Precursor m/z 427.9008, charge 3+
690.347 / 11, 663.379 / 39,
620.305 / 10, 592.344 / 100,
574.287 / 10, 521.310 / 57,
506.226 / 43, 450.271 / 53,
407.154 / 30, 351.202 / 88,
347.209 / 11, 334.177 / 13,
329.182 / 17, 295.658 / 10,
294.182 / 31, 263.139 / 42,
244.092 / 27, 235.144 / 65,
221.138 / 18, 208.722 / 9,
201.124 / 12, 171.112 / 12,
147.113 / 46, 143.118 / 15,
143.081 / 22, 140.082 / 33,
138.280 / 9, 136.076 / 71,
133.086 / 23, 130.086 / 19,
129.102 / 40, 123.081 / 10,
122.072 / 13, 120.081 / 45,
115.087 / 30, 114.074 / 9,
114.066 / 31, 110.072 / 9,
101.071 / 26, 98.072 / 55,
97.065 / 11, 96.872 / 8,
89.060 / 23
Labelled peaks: [(147.113, "y1+ +K"), (294.182, "y2+ +F"), (351.202, "y3+ +G"), (450.271, "y4+ +V"), (521.310, "y5+ +A"), (592.344, "y6+ +A"), (663.379, "y7+ +A"), (263.139, "b2+ +VY"), (334.177, "b3+ +A"), (506.226, "b5+ +GD"), (690.347, "b7+ +IA"), (129.102, "y1-H2O+"), (130.086, "y1-NH3+"), (235.144, "a2+"), (115.087, "int. AA-CO"), (143.081, "int. AA"), (143.118, "int. AV-CO"), (171.112, "int. AV"), (244.092, "int. AGD"), (407.154, "int. YAGD"), (120.081, "imm F"), (136.076, "imm Y")]
Peptide candidates:
1) VYAGDIAAAVGFK (prob. 99%)
Mods: none | Monoisotopic mass: 1280.6765 Da | Intensity explained: 72% | Backbone bonds with an ion: 10 of 12 | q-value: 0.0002 | Protein: Elongation factor G (fusA, B0MHE9) | Species: Anaerostipes caccae | Precursor neutral mass: 1280.681 Da

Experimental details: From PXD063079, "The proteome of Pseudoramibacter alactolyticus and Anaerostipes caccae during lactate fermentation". Organisms in this study: Anaerostipes caccae and Pseudoramibacter alactolyticus. The digest was prepared with trypsin. The instrument in this experiment was Q Exactive; ions were fragmented by HCD.